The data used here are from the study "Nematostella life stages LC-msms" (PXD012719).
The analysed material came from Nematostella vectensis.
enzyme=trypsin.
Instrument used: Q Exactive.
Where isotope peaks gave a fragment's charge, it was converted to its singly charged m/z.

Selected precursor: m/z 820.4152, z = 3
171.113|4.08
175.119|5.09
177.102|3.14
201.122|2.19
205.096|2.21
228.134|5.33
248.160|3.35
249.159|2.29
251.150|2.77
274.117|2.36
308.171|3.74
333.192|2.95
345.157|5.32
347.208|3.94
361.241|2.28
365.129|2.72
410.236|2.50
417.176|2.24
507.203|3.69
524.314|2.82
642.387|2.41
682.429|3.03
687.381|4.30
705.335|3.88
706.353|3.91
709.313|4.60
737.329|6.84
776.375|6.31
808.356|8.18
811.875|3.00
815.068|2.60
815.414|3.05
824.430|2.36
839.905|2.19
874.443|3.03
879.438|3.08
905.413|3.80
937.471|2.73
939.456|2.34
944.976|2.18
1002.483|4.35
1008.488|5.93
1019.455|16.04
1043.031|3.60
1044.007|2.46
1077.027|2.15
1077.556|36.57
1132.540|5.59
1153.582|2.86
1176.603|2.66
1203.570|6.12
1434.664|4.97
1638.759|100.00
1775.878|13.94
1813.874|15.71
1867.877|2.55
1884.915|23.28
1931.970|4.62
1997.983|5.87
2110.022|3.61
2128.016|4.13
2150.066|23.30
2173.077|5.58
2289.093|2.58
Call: GLGFSIAGGSGNQHVPGDNGIYITK
Estimated confidence: 90%
Modifications: none; Molecular formula: C108H167N31O35; Calculated mass: 2458.2241 Da; Precursor error: -0.1 ppm; Explained intensity: 25%; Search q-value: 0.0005; Protein match: PDZ domain-containing protein (NEMVEDRAFT_v1g34458, A7RR65); Species: Nematostella vectensis; Order not fixed by the main ion series: G1-L2, G8-H14, P16-I21, T24-K25
Annotation: 171.113 b2; 228.134 b3; 248.160 y2; 361.241 y3; 524.314 y4; 1043.031 y21^2+; 1077.556 y10; 1176.603 y11; 1813.874 y18; 1867.877 y19-17; 1884.915 y19; 1997.983 y20; 2289.093 y23